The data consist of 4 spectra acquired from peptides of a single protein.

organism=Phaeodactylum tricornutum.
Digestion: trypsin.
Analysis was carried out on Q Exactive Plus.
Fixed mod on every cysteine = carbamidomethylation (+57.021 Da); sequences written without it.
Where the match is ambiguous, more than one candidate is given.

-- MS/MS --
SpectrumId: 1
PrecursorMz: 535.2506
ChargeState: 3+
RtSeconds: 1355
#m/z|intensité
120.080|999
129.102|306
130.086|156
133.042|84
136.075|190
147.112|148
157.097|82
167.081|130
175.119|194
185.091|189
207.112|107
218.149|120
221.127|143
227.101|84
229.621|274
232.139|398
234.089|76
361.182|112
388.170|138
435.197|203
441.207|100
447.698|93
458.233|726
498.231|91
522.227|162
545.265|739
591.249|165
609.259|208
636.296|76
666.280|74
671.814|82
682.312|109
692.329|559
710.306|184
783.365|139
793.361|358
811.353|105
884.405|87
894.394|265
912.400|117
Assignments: 120.080 = F immonium, 136.075 = Y immonium, 157.097 = SP-CO internal, 167.081 = SP-H2O internal, 175.119 = y1, 185.091 = SP internal, 227.101 = PE internal, 229.621 = y4^2+, 232.139 = y2, 361.182 = y3, 435.197 = b3, 441.207 = y4-NH3, 447.698 = b8-H2O^2+, 458.233 = y4, 522.227 = b4, 545.265 = y5, 591.249 = b5-H2O, 609.259 = b5, 682.312 = a6, 692.329 = y6, 710.306 = b6, 783.365 = a7, 811.353 = b7, 884.405 = a8, 894.394 = b8-H2O, 912.400 = b8
Best match: RYDSSTTTFSPEGR (secure)

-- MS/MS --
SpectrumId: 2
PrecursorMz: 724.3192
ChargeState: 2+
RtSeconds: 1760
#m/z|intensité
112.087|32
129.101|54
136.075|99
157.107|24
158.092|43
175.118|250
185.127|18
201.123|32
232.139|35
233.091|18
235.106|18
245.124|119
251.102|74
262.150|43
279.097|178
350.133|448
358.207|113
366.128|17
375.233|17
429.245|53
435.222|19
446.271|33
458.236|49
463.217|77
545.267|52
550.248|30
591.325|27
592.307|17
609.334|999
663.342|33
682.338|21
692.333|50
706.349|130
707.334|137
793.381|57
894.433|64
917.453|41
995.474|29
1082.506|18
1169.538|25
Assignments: 112.087 = R-NH3 immonium, 136.075 = Y immonium, 157.107 = y1-H2O, 158.092 = y1-NH3, 175.118 = y1, 232.139 = y2, 251.102 = a2, 279.097 = b2, 366.128 = b3, 458.236 = y4, 545.267 = y5, 692.333 = y6, 793.381 = y7, 894.433 = y8, 995.474 = y9, 1082.506 = y10, 1169.538 = y11
Best match: YDSSTTTFSPEGR (secure)

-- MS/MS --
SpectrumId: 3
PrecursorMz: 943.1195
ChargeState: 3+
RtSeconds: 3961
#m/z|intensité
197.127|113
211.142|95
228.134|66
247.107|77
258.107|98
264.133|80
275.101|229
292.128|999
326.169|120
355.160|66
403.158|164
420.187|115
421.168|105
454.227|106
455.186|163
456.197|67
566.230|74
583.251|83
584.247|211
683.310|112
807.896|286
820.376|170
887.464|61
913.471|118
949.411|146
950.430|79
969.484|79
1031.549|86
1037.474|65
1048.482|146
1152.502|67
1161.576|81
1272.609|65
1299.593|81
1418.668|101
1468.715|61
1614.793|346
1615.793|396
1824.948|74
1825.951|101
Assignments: 197.127 = PV internal, 211.142 = PI internal, 258.107 = QE internal, 264.133 = a2, 275.101 = b2-NH3, 292.128 = b2, 326.169 = PVE internal, 355.160 = QEP internal, 403.158 = YQE-H2O internal, 420.187 = QYQ internal, 421.168 = YQE internal, 454.227 = PVEQ internal, 455.186 = b3, 566.230 = b4-NH3, 583.251 = b4, 584.247 = y4, 683.310 = y5, 807.896 = y13^2+, 820.376 = y6, 949.411 = y7, 1048.482 = y8, 1161.576 = y9, 1272.609 = y10-NH3, 1418.668 = y11, 1614.793 = y13, 1615.793 = y13 13C, 1824.948 = y15, 1825.951 = y15 13C
Best match: YQYQYQEPIPVEQLVEHVCNYK (secure)

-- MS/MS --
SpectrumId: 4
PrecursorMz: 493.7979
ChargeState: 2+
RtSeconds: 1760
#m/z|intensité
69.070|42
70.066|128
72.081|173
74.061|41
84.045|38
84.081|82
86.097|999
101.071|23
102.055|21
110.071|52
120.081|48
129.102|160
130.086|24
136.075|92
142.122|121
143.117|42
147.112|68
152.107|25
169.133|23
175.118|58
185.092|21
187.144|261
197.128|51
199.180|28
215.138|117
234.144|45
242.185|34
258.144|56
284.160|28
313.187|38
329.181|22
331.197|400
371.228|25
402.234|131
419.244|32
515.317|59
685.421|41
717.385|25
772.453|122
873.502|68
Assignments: 70.066 = P immonium, 74.061 = T immonium, 84.081 = K-NH3 immonium, 86.097 = L/I immonium, 129.102 = y1-H2O, 130.086 = y1-NH3, 147.112 = y1, 185.092 = PS internal, 187.144 = a2, 197.128 = b2-H2O, 215.138 = b2, 234.144 = y2, 258.144 = SGL internal, 284.160 = b3-H2O, 313.187 = y3-H2O, 331.197 = y3, 371.228 = SGLL internal, 402.234 = y4, 515.317 = y5, 685.421 = y7, 772.453 = y8, 873.502 = y9
Best match: ITSGLLAPSK (secure)

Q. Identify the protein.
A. Proteasome subunit alpha type (PTTT1_LOCUS1431, A0A8J9X2E4).

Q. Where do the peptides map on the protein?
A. RYDSSTTTFSPEGR (4-17), YDSSTTTFSPEGR (5-17), ITSGLLAPSK (51-60), YQYQYQEPIPVEQLVEHVCNYK (97-118).

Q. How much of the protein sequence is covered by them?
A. 17%, that is 46 of 264 residues.